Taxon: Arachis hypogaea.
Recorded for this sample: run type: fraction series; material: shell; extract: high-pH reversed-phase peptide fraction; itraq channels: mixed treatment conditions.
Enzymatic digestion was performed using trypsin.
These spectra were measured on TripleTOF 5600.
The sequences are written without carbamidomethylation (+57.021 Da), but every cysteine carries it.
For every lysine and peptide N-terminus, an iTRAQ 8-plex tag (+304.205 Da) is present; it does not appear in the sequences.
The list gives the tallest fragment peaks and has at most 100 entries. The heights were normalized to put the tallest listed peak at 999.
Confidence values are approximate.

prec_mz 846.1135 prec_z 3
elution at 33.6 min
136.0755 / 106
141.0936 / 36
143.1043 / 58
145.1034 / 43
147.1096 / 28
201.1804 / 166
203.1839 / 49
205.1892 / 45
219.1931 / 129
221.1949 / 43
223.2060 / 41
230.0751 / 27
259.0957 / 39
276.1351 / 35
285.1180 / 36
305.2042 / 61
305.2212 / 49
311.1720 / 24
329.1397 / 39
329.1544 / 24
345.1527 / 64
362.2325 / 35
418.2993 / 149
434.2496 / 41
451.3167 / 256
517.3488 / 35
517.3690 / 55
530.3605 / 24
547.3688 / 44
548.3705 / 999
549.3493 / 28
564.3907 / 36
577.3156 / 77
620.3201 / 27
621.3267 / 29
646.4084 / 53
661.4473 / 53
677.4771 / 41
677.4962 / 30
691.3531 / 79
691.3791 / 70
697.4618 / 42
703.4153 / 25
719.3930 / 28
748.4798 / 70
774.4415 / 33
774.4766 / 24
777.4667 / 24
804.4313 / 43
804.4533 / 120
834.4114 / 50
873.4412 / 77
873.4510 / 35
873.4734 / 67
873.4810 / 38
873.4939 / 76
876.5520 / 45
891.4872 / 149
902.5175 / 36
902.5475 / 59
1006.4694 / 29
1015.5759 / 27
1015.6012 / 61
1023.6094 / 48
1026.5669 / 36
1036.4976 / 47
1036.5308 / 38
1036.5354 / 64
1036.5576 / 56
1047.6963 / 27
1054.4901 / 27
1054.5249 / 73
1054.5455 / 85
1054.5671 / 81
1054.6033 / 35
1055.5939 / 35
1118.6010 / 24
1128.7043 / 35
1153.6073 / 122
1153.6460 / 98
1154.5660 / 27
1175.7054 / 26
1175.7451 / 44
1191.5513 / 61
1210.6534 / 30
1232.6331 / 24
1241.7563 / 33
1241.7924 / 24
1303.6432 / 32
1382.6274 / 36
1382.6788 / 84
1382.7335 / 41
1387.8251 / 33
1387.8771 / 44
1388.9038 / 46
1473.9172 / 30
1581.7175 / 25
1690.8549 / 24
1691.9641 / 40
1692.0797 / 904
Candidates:
#1 GTNNLSYVGGDMFQSIPK	99%
PTMs: only the fixed ones | Calculated mass: 2535.3253 Da | Backbone bonds with an ion: 15 of 17 | Protein: isoflavone 7-O-methyltransferase (Ahy_Scaffold8g108560, A0A444WNI1) | Position in protein: 231-248
Annotated peaks:
- 451.3167: y1 +K
- 548.3705: y2 +P
- 661.4473: y3 +I
- 748.4798: y4 +S
- 876.5520: y5 +Q
- 1023.6094: y6 +F
- 362.2325: b1 +G
- 577.3156: b3 +TN
- 691.3791: b4 +N
- 804.4533: b5 +L
- 891.4872: b6 +S
- 1054.5455: b7 +Y
- 1153.6073: b8 +V
- 1210.6534: b9 +G
- 1382.6788: b11 +GD
- 530.3605: y2-H2O
- 873.4734: b6-H2O
- 1036.5354: b7-H2O
- 230.0751: internal GGD
- 136.0755: Y immonium